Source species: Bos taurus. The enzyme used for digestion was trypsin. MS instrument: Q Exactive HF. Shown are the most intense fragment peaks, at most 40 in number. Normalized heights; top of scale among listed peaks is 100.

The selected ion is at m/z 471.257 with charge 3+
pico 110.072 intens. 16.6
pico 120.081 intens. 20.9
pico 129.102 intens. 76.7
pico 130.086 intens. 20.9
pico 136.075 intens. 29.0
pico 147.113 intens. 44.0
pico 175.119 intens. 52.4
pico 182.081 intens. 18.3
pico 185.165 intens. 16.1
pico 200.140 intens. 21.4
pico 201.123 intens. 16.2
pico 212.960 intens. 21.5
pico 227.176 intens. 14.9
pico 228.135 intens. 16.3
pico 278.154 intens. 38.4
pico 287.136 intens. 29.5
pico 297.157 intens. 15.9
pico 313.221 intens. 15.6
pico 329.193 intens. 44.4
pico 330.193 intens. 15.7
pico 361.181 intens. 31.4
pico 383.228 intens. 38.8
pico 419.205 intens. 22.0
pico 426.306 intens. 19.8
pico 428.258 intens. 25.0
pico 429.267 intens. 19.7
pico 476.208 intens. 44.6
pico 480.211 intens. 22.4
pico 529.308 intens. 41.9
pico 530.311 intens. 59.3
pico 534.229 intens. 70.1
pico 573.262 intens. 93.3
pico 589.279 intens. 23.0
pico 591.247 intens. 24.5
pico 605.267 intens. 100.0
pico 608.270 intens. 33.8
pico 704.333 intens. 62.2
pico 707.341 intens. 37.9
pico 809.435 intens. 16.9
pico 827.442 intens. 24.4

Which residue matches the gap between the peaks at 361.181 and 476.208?
Observed difference: 115.027. Matching residue: aspartate (D). Residue mass: 115.027.

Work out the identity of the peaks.
175.12 = y1 +R, 361.18 = y3 +AD, 476.21 = y4 +D, 573.26 = y5 +P, 287.14 = y5²⁺, 200.14 = b2 +AK, 313.22 = b3 +I, 426.31 = b4 +I

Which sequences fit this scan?
#1 AKIILANDPDADR (99%)

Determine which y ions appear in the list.
y1, y3, y4 and y5.